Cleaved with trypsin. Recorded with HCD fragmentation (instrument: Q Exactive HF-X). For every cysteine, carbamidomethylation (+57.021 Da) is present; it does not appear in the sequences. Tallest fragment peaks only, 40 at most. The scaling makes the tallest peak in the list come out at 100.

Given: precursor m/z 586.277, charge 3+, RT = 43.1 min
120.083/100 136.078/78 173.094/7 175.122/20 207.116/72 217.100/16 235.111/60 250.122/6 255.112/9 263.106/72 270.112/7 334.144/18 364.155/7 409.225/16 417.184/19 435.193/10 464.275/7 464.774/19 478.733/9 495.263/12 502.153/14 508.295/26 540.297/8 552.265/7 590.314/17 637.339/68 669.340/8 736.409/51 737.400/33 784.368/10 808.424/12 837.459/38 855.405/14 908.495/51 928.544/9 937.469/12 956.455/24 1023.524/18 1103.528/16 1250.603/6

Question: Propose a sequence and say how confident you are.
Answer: AYNGTFFTADEHIDR (confidence 99%)

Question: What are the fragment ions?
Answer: 120.08 [immonium F], 136.08 [immonium Y], 173.09 [int TA], 175.12 [y1], 207.12 [a2], 217.10 [b2-H2O], 235.11 [b2], 478.73 [y8 2+], 540.30 [y4], 552.27 [y9 2+], 669.34 [y5], 784.37 [y6], 855.41 [y7], 956.46 [y8], 1103.53 [y9], 1250.60 [y10]
Likely co-fragmented peptide: FDATVEVAYR/2 at m/z 585.80, with 263.11 [b2], 334.14 [b3], 409.23 [y3], 435.19 [b4], 508.30 [y4], 637.34 [y5], 736.41 [y6], 837.46 [y7], 908.50 [y8], 1023.52 [y9]